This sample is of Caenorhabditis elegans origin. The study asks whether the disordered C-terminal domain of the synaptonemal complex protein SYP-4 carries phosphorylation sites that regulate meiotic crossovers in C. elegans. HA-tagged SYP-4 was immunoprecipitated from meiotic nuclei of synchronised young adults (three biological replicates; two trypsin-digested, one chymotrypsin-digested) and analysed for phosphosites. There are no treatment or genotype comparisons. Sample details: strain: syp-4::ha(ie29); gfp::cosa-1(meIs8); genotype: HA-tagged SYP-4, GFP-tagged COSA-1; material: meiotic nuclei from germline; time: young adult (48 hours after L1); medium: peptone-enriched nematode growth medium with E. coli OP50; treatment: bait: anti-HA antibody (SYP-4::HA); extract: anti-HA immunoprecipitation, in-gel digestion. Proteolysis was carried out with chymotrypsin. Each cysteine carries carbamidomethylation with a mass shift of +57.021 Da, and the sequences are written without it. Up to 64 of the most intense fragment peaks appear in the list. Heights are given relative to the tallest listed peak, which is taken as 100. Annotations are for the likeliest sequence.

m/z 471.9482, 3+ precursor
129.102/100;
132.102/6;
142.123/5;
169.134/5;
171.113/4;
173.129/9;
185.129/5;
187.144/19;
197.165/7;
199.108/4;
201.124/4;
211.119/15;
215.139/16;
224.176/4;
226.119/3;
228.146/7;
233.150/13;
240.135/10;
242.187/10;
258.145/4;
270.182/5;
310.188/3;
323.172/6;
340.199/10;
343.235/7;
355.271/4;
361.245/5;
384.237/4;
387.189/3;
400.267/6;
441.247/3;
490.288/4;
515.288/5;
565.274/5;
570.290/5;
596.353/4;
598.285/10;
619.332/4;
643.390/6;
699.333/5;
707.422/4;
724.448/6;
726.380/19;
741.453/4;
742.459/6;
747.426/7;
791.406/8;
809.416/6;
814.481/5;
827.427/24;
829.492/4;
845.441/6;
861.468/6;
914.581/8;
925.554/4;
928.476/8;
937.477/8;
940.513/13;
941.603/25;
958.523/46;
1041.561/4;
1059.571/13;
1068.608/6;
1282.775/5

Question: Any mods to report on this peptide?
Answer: The answer is no.

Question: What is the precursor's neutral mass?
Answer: In daltons, 1412.823, from (m/z − 1.00728) × 3.

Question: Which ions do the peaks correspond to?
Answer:
y1 132.102
y2 233.150
y3 361.245
y4 490.288
y5 619.332
y6 747.426
y7 861.468
y8 958.523
y9 1059.571
b2 242.187
b3 355.271
y2-H2O 215.139
y3-H2O 343.235
y8-H2O 940.513
y9-H2O 1041.561
b2-H2O 224.176
b3-H2O++ 169.134
p++ 707.422
internal PNK 340.199
internal KEE 387.189
internal TPNK 441.247
internal PNKEE 598.285
internal PNKEEK 726.380

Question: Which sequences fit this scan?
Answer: IKITPNKEEKTL - very strong

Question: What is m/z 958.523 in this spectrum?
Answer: m/z: 958.523 | Ion: y8 | Description: the last 8 residues (PNKEEKTL), charge 1+

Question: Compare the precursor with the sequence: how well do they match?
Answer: Calculation gives m/z 471.9486, hence an error of -0.8 ppm.

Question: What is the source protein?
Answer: Heat shock protein 90 (hsp-90, Q18688), residues 66 to 77.